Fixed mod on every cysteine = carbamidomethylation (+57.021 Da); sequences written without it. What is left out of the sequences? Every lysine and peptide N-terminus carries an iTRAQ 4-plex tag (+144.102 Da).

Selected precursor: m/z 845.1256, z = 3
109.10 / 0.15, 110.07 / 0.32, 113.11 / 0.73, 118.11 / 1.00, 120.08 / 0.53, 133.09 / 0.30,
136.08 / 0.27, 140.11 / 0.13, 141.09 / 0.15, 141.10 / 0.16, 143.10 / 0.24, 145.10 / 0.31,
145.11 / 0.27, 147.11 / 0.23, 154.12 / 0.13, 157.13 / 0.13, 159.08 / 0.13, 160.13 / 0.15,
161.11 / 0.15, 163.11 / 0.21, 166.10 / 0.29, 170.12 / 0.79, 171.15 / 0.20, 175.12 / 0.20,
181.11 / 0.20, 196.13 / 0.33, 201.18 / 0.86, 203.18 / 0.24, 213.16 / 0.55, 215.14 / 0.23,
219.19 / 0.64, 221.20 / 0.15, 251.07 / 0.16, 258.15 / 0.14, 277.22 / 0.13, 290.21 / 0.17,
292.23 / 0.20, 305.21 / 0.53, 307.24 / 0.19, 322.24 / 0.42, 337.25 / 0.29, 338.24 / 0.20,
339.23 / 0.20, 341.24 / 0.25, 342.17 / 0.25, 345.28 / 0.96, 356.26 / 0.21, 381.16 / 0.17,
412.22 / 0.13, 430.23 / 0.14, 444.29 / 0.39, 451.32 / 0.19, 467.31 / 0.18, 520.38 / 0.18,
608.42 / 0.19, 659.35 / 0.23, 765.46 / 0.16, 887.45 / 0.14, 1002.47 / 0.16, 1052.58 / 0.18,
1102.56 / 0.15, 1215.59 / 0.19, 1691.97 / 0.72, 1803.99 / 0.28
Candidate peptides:
1) SVTGVGFYMPMGRIKGTLSSR at M+1 (low)
Precursor neutral mass: 2532.355 Da (M+1 peak)
Fragment matches: immonium F (120.08); immonium Y (136.08); cleaved tag (145.11); y1 (175.12)

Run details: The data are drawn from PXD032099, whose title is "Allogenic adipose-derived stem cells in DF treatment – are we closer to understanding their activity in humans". The sample was sourced from Homo sapiens. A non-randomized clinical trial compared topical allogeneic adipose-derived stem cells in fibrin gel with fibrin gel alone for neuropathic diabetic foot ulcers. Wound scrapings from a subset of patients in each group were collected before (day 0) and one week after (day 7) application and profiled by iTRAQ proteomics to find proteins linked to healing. Sample conditions: material: wound scraping; clinical group: neuropathic diabetic foot ulcer. The proteins underwent trypsin digestion. Acquisition was done on Q Exactive. Peaks come from MaxQuant's processed lists, in which most multiply charged fragments are given as 1+.